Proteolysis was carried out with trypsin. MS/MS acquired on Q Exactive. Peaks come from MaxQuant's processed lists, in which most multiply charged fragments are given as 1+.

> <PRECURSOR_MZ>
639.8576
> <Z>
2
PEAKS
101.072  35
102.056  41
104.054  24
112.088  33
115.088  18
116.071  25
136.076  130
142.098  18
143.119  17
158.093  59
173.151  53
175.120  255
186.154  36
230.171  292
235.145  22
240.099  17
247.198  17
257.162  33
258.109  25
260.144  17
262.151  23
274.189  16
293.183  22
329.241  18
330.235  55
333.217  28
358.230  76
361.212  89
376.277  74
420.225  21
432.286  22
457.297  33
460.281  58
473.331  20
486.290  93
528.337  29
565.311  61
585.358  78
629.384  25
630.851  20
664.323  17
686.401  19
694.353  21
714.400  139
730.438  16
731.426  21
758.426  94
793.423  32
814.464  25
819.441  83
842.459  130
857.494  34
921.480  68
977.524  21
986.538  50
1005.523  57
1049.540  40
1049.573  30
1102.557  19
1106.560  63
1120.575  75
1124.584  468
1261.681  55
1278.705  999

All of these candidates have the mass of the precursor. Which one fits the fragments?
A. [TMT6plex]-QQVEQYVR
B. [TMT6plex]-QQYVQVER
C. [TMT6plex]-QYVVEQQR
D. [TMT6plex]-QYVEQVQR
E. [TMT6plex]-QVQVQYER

Answer: A, [TMT6plex]-QQVEQYVR. b and y ions matched in the spectrum: 12 for A, 5 for B, 4 for C, 4 for D and 6 for E.

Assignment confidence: strong
Annotated peaks: y(1) 175.12, y(2) 274.19, y(4) 565.31, y(5) 694.35, y(6) 793.42, y(7) 921.48, b(1) 358.23, b(2) 486.29, b(3) 585.36, b(4) 714.40, b(5) 842.46, b(6) 1005.52, y(1)-NH3 158.09, y(2)-NH3 257.16, y(3)-NH3 420.23, a(1) 330.24, a(4) 686.40, a(5) 814.46, a(6) 977.52, parent-H2O^2 630.85, parent 1278.71, imm. Q 101.07, imm. E 102.06, imm. R-NH3 112.09, imm. Y 136.08, whole tag 230.17